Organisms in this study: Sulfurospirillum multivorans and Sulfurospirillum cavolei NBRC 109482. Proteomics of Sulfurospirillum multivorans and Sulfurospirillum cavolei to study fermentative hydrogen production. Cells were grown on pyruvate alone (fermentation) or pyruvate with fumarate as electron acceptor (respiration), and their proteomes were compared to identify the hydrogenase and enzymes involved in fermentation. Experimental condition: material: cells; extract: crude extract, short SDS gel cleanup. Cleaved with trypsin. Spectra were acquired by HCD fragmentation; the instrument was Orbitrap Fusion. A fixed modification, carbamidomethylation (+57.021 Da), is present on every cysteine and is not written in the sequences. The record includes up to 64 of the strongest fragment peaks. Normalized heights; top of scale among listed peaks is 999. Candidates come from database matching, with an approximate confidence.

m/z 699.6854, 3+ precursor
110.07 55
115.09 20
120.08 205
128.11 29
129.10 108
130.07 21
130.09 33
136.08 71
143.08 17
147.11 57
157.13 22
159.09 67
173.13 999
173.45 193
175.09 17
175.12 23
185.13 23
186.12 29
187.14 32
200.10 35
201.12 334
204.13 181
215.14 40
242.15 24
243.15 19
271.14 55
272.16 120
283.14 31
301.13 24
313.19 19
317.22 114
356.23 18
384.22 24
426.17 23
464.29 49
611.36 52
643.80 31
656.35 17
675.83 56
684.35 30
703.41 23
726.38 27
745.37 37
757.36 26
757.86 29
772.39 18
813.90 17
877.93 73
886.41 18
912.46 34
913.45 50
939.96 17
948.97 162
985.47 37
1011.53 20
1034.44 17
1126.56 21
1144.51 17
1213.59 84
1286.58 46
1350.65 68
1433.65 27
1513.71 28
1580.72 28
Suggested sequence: SIAAGALYHSDVWDFFIGK
Conf.: high
Calculated monoisotopic mass: 2096.0367 Da | Bonds covered: 16 of 18 | Taxon: Sulfurospirillum multivorans | Neutral mass: 2096.034 Da | Order not fixed by the main ion series: S1-I2, G5-A6
Assigned peaks: imm. H (110.07), internal-AA-CO (115.09), imm. F (120.08), y1-H2O (129.10), y1-NH3 (130.09), imm. Y (136.08), internal-AA (143.08), y1 (147.11), internal-IA-CO (157.13), imm. W (159.09), a2 (173.13), internal-IA (185.13), y2-H2O (186.12), internal-AAG (200.10), b2 (201.12), y2 (204.13), internal-GAL (242.15), internal-AAGA (271.14), b3 (272.16), internal-YH (301.13), internal-IAAG (313.19), y3 (317.22), y4 (464.29), y5 (611.36), y11²⁺ (675.83), y6 (726.38), y12²⁺ (757.36), y12²⁺+i (757.86), y13²⁺ (813.90), y15²⁺ (877.93), y7 (912.46), y16²⁺ (913.45), y17-H2O²⁺ (939.96), y17²⁺ (948.97), y8 (1011.53), y9 (1126.56), y10 (1213.59), y11 (1350.65), y12 (1513.71)